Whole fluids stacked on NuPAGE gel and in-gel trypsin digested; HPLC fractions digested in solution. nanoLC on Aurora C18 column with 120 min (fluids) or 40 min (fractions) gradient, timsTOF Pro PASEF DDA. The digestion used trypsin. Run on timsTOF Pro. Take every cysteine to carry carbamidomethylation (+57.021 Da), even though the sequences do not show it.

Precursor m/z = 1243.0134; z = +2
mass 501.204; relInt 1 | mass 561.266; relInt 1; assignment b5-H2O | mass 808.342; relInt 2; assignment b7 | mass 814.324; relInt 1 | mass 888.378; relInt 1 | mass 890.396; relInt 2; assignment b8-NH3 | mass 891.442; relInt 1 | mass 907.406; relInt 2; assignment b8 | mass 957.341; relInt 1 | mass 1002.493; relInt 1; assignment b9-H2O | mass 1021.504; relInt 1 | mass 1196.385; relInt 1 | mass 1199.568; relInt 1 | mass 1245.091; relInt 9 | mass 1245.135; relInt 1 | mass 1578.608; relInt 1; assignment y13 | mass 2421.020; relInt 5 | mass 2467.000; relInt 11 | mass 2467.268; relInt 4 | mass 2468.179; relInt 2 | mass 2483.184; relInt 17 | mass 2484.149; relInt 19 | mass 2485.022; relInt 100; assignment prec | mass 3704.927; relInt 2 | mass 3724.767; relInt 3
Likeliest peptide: TSYNLNDVLSEM[Oxidation]GM[Oxidation]TNMFDDR
P(correct): 25%
Close rivals: TSYNLNDVLSEM[Oxidation]GMTNM[Oxidation]FDDR (confidence 20%); TSYNLNDVLSEMGM[Oxidation]TNM[Oxidation]FDDR (confidence 15%)
Positional isomers that this scan does not fully resolve.
Precursor neutral mass: 2484.012 Da